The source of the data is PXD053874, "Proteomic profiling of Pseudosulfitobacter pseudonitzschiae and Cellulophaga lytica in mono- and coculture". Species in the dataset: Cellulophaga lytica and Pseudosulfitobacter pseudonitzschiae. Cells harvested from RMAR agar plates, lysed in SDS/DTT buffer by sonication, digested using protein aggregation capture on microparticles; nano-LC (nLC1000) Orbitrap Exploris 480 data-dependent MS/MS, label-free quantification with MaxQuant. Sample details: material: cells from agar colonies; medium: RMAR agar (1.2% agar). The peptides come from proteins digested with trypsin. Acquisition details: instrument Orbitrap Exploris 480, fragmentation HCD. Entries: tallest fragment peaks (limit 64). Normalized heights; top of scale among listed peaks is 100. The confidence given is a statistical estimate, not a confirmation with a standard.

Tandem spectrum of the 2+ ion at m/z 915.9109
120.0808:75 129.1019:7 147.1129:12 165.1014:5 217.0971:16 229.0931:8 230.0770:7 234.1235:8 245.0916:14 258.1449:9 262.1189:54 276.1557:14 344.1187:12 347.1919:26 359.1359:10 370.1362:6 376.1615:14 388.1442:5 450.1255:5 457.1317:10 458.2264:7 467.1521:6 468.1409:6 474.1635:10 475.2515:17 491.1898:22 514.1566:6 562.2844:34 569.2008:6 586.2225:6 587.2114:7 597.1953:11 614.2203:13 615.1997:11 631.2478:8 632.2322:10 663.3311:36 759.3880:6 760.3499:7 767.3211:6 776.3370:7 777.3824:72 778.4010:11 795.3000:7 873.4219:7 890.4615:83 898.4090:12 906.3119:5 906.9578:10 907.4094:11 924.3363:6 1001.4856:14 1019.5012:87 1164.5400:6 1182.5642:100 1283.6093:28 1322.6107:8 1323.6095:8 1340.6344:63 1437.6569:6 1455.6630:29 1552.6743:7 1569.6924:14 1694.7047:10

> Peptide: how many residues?
It contains 16 residues.

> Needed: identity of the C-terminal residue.
Lysine (K)

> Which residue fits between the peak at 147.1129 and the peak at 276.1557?
The residue matching the gap of 129.0428 is glutamate (E), residue mass 129.0426.

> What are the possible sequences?
FNNDGTYELNTSQAEK (secure)

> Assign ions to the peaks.
immonium F 120.0808; y1-H2O+ 129.1019; y1+ 147.1129; internal-NN 229.0931; internal-ND 230.0770; a2+ 234.1235; b2-NH3+ 245.0916; y2-H2O+ 258.1449; b2+ 262.1189; y2+ 276.1557; internal-NND 344.1187; y3+ 347.1919; b3-NH3+ 359.1359; b3+ 376.1615; internal-NDGT 388.1442; y4-NH3+ 458.2264; b4-NH3+ 474.1635; y4+ 475.2515; b4+ 491.1898; y5+ 562.2844; b6-H2O+ 631.2478; b6-NH3+ 632.2322; y6+ 663.3311; y7-NH3+ 760.3499; b7-NH3+ 795.3000; y8+ 890.4615; b8-NH3+ 924.3363; y9-H2O+ 1001.4856; y9+ 1019.5012; y10+ 1182.5642; y11+ 1283.6093; y12-NH3+ 1323.6095; y12+ 1340.6344; y13-H2O+ 1437.6569; y13+ 1455.6630; y14-NH3+ 1552.6743; y14+ 1569.6924

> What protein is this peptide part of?
Lipocalin-like domain-containing protein (Celly_2784, F0RB24, Cellulophaga lytica), residues 239 to 254.

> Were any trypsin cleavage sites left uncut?
There are none.

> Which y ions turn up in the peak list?
y1, y2, y3, y4, y5, y6, y8, y9, y10, y11, y12, y13 and y14.

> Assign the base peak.
What appears at m/z 1182.5642 is y10+, namely the last 10 residues (YELNTSQAEK), charge 1+.